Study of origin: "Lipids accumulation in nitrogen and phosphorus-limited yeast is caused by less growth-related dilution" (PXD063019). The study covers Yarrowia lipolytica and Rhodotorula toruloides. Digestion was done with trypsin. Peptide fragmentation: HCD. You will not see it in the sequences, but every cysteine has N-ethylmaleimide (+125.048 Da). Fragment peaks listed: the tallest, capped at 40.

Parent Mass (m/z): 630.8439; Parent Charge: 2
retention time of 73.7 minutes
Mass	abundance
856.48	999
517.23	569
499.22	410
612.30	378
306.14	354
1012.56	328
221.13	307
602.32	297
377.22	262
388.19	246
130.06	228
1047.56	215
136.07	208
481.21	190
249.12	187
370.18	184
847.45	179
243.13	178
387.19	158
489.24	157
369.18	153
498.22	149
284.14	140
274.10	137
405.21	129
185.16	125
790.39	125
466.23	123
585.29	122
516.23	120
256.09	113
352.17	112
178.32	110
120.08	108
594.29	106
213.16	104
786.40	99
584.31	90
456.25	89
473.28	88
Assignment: TFGVPLEELAGK
Match probability: 0.90
Chemical formula: C58H93N13O18; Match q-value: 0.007; Neutral mass: 1259.673 Da
Fragment annotation:
120.08,immonium F
221.13,a2
249.12,b2
306.14,b3
377.22,a4
405.21,b4
856.48,y8
1012.56,y10